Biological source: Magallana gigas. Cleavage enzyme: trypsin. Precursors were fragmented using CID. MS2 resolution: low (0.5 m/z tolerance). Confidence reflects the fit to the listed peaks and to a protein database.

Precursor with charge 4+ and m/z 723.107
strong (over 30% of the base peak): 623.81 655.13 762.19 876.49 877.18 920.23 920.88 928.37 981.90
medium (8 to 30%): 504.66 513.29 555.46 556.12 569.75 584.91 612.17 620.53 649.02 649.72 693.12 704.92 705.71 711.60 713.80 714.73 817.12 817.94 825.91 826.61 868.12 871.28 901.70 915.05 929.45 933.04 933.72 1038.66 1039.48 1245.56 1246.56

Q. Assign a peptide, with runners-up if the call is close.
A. MGNMHGWGGPITQNWIDDQLILQHK [99%]

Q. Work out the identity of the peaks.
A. 513.29: b10^2; 555.46: y9^2; 569.75: b11^2; 584.91: y14^3; 620.53: b12^2 or y5-18; 655.13: y16^3; 704.92: y11^2; 762.19: y12^2; 817.12: y13-18^2; 871.28: b8; 876.49: y14^2; 920.23: y24^3; 928.37: b9; 929.45: b9 M+1; 933.04: y15^2; 981.90: y16^2; 1038.66: y18^2

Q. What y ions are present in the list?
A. y9, y11, y12, y14, y15, y16, y18 and y24.

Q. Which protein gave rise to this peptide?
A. Alpha-N-acetylglucosaminidase (CGI_10021969, K1QMS4), residues 217 to 241; number of other genes with the same peptide: 5.